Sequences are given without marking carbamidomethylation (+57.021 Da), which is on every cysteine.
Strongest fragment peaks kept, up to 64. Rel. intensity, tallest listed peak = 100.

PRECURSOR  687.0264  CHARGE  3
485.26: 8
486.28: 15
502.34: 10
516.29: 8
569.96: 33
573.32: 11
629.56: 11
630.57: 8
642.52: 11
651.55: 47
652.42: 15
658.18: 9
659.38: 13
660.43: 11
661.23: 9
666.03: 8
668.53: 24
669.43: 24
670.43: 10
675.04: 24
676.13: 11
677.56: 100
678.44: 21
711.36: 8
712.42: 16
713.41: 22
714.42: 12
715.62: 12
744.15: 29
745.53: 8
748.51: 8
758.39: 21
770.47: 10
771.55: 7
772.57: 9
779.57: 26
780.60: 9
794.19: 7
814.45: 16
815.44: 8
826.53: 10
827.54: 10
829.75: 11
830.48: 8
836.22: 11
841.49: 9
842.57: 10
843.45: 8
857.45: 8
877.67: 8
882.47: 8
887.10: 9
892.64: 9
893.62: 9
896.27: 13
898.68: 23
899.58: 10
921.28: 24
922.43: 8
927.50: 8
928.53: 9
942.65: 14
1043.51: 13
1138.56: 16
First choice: DCIIAGQYPVQGAGIDLIR - 99%
Precursor mass error: +0.3 ppm
Matched intensity: 33%
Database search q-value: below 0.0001
Peak identities: 502.34 (b4), 516.29 (y4), 569.96 (y11^2), 573.32 (b5), 629.56 (y5), 651.55 (y12^2), 744.15 (y14^2), 758.39 (b7), 772.57 (b15^2), 779.57 (y15^2), 814.45 (y8), 815.44 (y8 13C), 836.22 (y16^2), 892.64 (y17^2), 921.28 (b8), 922.43 (b8 13C), 942.65 (y9), 1138.56 (y11)

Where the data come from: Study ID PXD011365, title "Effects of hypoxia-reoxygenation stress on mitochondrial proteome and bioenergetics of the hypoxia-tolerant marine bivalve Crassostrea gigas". The sample under study is from Magallana gigas. Sample conditions: material: gill mitochondria; extract: phosphoprotein-enriched mitochondrial proteins. Proteolytic enzyme: trypsin. Fragment m/z values are accurate only to about 0.5.